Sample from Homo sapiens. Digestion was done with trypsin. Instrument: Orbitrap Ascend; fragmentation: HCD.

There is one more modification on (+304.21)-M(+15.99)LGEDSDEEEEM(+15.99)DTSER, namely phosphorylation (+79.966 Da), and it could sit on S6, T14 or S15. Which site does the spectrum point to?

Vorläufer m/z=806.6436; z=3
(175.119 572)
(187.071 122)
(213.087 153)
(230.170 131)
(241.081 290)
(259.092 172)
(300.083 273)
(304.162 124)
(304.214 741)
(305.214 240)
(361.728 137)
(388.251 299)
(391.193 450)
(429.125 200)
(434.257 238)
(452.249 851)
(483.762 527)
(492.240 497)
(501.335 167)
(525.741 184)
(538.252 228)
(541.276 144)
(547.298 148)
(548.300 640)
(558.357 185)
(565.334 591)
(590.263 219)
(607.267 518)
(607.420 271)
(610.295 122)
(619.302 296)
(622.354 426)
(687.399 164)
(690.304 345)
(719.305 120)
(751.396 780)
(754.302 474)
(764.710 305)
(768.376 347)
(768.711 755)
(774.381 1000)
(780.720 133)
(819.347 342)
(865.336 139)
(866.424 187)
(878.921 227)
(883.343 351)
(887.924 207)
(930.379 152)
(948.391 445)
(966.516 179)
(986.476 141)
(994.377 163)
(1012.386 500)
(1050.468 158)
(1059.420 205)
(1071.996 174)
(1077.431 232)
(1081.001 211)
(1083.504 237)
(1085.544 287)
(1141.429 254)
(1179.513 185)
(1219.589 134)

The modification lies on S6, hence (+304.21)-M(+15.99)LGEDS(+79.97)DEEEEM(+15.99)DTSER. Supporting ion data: y4+ at 492.240, y5+ at 607.267 and y8+ at 1012.386. Fit: S6, not T14. Looking at y4+ at 492.240, y5+ at 607.267 and y8+ at 1012.386, the match is with S6, not with S15.

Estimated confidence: very strong, 99%
Assignments: 175.119 y1+, 304.162 y2+, 305.214 whole tag, 391.193 y3+, 452.249 b1+, 492.240 y4+, 501.335 b2-CH4SO+, 558.357 b3-CH4SO+, 565.334 b2+, 607.267 y5+, 622.354 b3+, 687.399 b4-CH4SO+, 690.304 y6-CH4SO+, 751.396 b4+, 754.302 y6+, 819.347 y7-CH4SO+, 865.336 y7-H2O+, 866.424 b5+, 883.343 y7+, 948.391 y8-CH4SO+, 994.377 y8-H2O+, 1012.386 y8+, 1050.468 b7-H3PO4+, 1077.431 y9-CH4SO+, 1141.429 y9+, 1179.513 b8-H3PO4+